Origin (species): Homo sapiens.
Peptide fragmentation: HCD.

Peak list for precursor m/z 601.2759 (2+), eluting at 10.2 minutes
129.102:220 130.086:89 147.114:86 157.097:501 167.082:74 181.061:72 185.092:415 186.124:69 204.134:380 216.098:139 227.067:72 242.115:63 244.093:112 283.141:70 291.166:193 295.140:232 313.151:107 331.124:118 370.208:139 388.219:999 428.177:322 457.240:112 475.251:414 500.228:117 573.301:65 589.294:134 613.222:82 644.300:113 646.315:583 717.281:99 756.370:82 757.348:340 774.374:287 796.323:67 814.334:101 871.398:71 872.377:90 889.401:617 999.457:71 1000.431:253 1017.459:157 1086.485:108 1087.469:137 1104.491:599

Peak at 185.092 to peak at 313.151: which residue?
The residue mass of glutamine (Q) is 128.059, which matches the gap of 128.059.

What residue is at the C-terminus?
It is lysine (K).

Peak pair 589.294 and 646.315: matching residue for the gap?
Observed 57.021, residue mass 57.021, matched to glycine (G).

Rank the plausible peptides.
* PSQDQGNSPSGK - 0.99

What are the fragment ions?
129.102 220 y1-18
130.086 89 y1-17
147.114 86 y1
157.097 501 a2
167.082 74 b2-18
181.061 72 ?
185.092 415 b2
186.124 69 y2-18
204.134 380 y2
216.098 139 int. SQ
227.067 72 ?
242.115 63 int. PSG
244.093 112 int. QD
283.141 70 ?
291.166 193 y3
295.140 232 b3-18
313.151 107 b3
331.124 118 int. SQD
370.208 139 y4-18
388.219 999 y4
428.177 322 b4
457.240 112 y5-18
475.251 414 y5
500.228 117 y10-18(2+)
573.301 65 ?
589.294 134 y6
613.222 82 ?
644.300 113 ?
646.315 583 y7
717.281 99 ?
756.370 82 y8-18
757.348 340 y8-17
774.374 287 y8
796.323 67 b8-18
814.334 101 b8
871.398 71 y9-18
872.377 90 y9-17
889.401 617 y9
999.457 71 y10-18
1000.431 253 y10-17
1017.459 157 y10
1086.485 108 y11-18
1087.469 137 y11-17
1104.491 599 y11

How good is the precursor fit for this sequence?
Calculated m/z: 601.2758; error: +0.1 ppm.

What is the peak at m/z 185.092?
The peak at m/z 185.092 is b2: the first 2 residues (PS), charge 1+.

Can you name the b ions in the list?
b2, b3, b4 and b8.

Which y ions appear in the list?
y1, y2, y3, y4, y5, y6, y7, y8, y9, y10 and y11.